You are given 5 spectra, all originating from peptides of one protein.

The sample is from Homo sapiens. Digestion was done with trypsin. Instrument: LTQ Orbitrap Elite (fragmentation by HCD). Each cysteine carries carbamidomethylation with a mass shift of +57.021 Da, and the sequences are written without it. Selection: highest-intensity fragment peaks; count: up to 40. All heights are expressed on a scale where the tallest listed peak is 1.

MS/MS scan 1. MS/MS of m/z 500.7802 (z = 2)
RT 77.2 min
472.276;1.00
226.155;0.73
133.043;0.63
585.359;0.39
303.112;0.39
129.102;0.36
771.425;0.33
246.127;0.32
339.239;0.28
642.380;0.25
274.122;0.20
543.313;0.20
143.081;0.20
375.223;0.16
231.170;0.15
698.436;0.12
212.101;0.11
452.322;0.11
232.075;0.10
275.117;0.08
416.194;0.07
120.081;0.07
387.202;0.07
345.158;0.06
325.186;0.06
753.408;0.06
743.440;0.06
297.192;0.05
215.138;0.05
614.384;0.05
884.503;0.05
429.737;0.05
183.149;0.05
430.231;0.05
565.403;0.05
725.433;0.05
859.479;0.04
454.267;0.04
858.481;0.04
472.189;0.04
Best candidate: AACLLPKLD
Confidence in the match: 0.99
Assignments:
* 133.043 = imm(C(cam))
* 143.081 = b2
* 275.117 = a3
* 303.112 = b3
* 339.239 = internal-LPK
* 345.158 = internal-ACL
* 375.223 = y3
* 416.194 = b4
* 429.737 = y7^2+
* 452.322 = internal-LLPK
* 454.267 = y4-H2O
* 472.276 = y4
* 585.359 = y5
* 698.436 = y6
* 858.481 = y7

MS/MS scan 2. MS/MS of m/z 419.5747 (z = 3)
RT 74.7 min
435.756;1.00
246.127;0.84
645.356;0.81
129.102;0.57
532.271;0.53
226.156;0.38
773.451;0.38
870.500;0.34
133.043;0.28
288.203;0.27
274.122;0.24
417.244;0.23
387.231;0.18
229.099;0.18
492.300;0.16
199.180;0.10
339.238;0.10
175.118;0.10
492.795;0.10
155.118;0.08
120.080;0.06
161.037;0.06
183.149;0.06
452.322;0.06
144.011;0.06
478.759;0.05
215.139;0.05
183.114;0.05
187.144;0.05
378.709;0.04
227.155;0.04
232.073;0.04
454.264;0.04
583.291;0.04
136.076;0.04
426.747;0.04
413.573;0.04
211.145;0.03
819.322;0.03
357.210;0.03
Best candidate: CLLPKLDELR
Confidence in the match: 0.99
Assignments:
* 133.043 = a1
* 175.118 = y1
* 183.149 = internal-LP-CO
* 211.145 = internal-LP
* 226.156 = internal-PK
* 246.127 = a2
* 274.122 = b2
* 288.203 = y2
* 339.238 = internal-LPK
* 357.210 = internal-KLD
* 387.231 = y6^2+
* 413.573 = precursor-H2O^3+
* 417.244 = y3
* 426.747 = y7-H2O^2+
* 435.756 = y7^2+
* 452.322 = internal-LLPK
* 454.264 = internal-PKLD
* 492.300 = y8^2+
* 532.271 = y4
* 645.356 = y5
* 773.451 = y6
* 870.500 = y7

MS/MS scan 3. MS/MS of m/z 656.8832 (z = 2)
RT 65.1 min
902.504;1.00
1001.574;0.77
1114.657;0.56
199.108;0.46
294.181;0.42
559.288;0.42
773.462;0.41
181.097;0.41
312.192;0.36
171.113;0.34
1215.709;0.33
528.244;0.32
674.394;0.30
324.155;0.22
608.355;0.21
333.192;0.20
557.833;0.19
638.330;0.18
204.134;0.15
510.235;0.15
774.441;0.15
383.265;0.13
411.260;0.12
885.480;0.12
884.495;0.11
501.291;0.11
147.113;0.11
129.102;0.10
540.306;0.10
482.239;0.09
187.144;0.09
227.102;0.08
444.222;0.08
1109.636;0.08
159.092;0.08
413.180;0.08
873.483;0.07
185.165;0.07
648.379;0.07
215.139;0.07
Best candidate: PTLVEVSRNLGK
Confidence in the match: 0.99
Assignments:
* 129.102 = y1-H2O
* 147.113 = y1
* 171.113 = a2
* 181.097 = b2-H2O
* 187.144 = internal-TL-CO
* 199.108 = b2
* 204.134 = y2
* 215.139 = internal-TL
* 294.181 = b3-H2O
* 312.192 = b3
* 383.265 = a4
* 411.260 = b4
* 501.291 = y9^2+
* 540.306 = b5
* 557.833 = y10^2+
* 608.355 = y11^2+
* 674.394 = y6
* 773.462 = y7
* 884.495 = y8-H2O
* 885.480 = y8-NH3
* 902.504 = y8
* 1001.574 = y9
* 1109.636 = b10
* 1114.657 = y10
* 1215.709 = y11

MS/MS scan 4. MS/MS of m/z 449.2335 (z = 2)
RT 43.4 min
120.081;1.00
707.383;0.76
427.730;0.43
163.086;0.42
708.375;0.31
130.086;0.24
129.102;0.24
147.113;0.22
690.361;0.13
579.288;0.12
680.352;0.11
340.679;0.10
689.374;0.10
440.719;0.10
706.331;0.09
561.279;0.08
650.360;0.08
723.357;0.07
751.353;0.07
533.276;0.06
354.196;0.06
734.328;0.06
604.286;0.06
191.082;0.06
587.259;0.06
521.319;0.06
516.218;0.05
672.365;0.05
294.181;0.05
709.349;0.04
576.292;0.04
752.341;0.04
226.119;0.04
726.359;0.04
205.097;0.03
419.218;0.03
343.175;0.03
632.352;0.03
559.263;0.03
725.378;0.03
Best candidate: [+43.0058]-FGERAFK
Confidence in the match: 0.90
Assignments:
* 120.081 = imm(F)
* 129.102 = y1-H2O
* 130.086 = y1-NH3
* 147.113 = y1
* 163.086 = a1
* 191.082 = b1
* 294.181 = y2
* 343.175 = internal-GER
* 354.196 = y6^2+
* 440.719 = precursor-NH3^2+
* 516.218 = b4-NH3
* 521.319 = y4
* 576.292 = a5
* 587.259 = b5-NH3
* 604.286 = b5
* 632.352 = y5-H2O
* 650.360 = y5
* 689.374 = y6-H2O
* 690.361 = y6-NH3
* 707.383 = y6
* 723.357 = a6
* 734.328 = b6-NH3
* 751.353 = b6

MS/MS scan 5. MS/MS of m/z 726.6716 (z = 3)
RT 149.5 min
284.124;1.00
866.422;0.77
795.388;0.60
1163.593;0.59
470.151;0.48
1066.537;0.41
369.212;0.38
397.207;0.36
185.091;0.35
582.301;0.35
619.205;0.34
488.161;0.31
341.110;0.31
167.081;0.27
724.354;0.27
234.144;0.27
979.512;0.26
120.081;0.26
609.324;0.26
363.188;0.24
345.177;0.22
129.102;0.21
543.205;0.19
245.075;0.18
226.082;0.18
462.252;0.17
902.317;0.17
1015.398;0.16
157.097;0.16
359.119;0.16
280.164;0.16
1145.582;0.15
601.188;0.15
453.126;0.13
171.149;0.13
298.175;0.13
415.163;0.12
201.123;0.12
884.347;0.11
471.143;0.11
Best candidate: ENDEMPADLPSLAADFVESK
Confidence in the match: 0.99
Assignments:
* 120.081 = imm(F)
* 129.102 = y1-H2O
* 157.097 = internal-PS-CO
* 167.081 = internal-PS-H2O
* 185.091 = internal-PS
* 201.123 = internal-SL
* 226.082 = b2-H2O
* 234.144 = y2
* 245.075 = internal-DE
* 280.164 = internal-LPS-H2O
* 284.124 = internal-PAD
* 298.175 = internal-LPS
* 341.110 = b3-H2O
* 345.177 = y3-H2O
* 359.119 = b3
* 363.188 = y3
* 369.212 = internal-PSLA
* 397.207 = internal-PADL
* 415.163 = internal-MPAD
* 462.252 = y4
* 470.151 = b4-H2O
* 488.161 = b4
* 582.301 = y11^2+
* 601.188 = b5-H2O
* 609.324 = y5
* 619.205 = b5
* 724.354 = y6
* 795.388 = y7
* 866.422 = y8
* 902.317 = b8
* 979.512 = y9
* 1015.398 = b9
* 1066.537 = y10
* 1145.582 = y11-H2O
* 1163.593 = y11

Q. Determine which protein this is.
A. Albumin (ALB, P02768).

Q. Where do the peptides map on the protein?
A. AACLLPKLD (199-207), CLLPKLDELR (201-210), FGERAFK (230-236), ENDEMPADLPSLAADFVESK (318-337), PTLVEVSRNLGK (445-456).

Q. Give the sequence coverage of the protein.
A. 8% of the sequence (51 out of 609 residues).